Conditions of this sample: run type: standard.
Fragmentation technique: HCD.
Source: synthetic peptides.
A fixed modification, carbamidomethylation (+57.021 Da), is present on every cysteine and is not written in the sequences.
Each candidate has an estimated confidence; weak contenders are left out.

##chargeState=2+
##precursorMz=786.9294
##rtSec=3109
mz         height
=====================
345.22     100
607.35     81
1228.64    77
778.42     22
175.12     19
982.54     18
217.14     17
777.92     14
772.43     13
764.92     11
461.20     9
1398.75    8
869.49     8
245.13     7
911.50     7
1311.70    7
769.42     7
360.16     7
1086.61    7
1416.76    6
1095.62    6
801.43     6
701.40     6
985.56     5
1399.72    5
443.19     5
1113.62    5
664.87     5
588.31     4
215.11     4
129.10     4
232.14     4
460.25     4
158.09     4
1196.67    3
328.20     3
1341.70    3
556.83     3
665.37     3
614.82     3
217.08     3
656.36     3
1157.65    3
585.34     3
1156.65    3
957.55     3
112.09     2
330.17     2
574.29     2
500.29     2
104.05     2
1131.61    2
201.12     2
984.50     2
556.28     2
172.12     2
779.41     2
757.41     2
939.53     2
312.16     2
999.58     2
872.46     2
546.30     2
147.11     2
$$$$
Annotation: y1 +R (175.12) | y2 +G (232.14) | y3 +L (345.22) | y4 +D (460.25) | y5 +Q (588.31) | y6 +L (701.40) | y7 +A (772.43) | y9 +AR (999.58) | y9++ (500.29) | y10++ +I (556.83) | y11++ +T (607.35) | y12++ +D (664.87) | b2 +ML (245.13) | b3 +D (360.16) | b4 +T (461.20) | b5 +I (574.29) | b7 +AR (801.43) | b8 +A (872.46) | b9 +L (985.56) | b10 +Q (1113.62) | b11 +D (1228.64) | b11++ (614.82) | b12 +L (1341.70) | b13 +G (1398.75) | y1-NH3 (158.09) | y2-NH3 (215.11) | y3-NH3 (328.20) | y8-NH3 (911.50) | y9-NH3 (982.54) | y10-NH3 (1095.62) | y11-NH3 (1196.67) | y12-NH3 (1311.70) | y12-NH3++ (656.36) | b4-H2O (443.19) | b5-H2O (556.28) | a2 (217.14) | a5 (546.30) | a9 (957.55) | p-H2O++ (777.92) | p-NH3++ (778.42) | int(DT) (217.08) | int(LDT-H2O) (312.16) | int(LDT) (330.17) | imm. M (104.05) | imm. R-NH3 (112.09)
Possible identities:
* MLDTIARALQDLGR (99%)
PTMs: none
Chemical formula: C66H117N21O21S
Theoretical neutral mass: 1571.8454 Da
Precursor error: -0.7 ppm
Bonds covered: 11 of 13